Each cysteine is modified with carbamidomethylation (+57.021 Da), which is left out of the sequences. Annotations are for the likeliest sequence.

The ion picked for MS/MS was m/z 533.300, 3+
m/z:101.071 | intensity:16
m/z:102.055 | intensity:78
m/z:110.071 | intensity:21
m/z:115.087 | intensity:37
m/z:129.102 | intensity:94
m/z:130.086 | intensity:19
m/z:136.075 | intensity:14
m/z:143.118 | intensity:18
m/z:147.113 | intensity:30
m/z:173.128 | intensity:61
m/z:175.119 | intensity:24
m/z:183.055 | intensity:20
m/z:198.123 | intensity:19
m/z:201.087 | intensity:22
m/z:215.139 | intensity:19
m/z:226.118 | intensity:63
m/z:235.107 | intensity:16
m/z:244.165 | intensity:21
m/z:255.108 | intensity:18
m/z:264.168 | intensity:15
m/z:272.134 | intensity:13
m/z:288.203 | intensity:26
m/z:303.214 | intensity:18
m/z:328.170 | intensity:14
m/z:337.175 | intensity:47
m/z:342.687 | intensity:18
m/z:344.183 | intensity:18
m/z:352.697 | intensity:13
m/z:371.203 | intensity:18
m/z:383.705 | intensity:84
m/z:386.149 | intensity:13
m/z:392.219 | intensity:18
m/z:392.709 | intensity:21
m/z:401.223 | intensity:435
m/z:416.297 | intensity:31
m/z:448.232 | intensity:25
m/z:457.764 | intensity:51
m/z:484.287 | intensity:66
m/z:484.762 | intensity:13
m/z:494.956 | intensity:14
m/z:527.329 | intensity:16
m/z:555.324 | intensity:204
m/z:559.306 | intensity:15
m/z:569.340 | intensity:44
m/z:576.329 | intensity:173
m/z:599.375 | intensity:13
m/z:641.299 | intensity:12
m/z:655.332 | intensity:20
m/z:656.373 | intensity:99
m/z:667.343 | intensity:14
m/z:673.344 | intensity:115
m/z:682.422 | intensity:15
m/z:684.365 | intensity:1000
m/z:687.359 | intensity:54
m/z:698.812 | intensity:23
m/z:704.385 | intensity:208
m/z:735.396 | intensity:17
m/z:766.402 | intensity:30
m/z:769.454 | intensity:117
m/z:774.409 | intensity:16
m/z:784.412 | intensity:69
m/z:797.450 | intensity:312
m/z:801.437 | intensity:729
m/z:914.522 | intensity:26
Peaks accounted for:
mz,ion
147.113,y1
303.214,y2
416.297,y3
576.329,y4
704.385,y5
352.697,y5^2+
801.437,y6
401.223,y6^2+
914.522,y7
457.764,y7^2+
494.956,y12^3+
272.134,b2
371.203,b3
484.287,b4
555.324,b5
684.365,b6
342.687,b6^2+
797.450,b7
129.102,y1-H2O
130.086,y1-NH3
559.306,y4-NH3
687.359,y5-NH3
344.183,y5-NH3^2+
784.412,y6-NH3
392.709,y6-NH3^2+
255.108,b2-NH3
667.343,b6-NH3
527.329,a5
656.373,a6
769.454,a7
198.123,int PQ-CO
201.087,int AE
226.118,int PQ
386.149,int PQC
655.332,int PQCLR
101.071,immonium Q
102.055,immonium E
Leading candidate: DRVLAELPQCLRK, 99%
Modifications: only the fixed ones
Intensity explained: 84%
Bond coverage: 12 of 12
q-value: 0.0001
Source protein: Ras-related protein Rab-34 (RAB34, Q9BZG1)
Residues whose order the peaks leave open: none

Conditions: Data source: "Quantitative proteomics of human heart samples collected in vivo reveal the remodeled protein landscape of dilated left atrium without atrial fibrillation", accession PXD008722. Sample origin: Homo sapiens. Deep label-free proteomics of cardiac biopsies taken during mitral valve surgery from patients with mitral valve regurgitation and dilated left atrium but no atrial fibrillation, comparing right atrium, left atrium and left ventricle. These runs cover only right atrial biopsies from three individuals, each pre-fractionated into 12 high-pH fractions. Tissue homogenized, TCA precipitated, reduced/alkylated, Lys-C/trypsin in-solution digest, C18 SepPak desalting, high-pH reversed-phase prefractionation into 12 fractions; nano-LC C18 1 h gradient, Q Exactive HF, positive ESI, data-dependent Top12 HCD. Recorded for this sample: material: right atrium biopsy; clinical group: mitral valve regurgitation; fraction: 9. The proteins underwent trypsin digestion. Fragmented using HCD.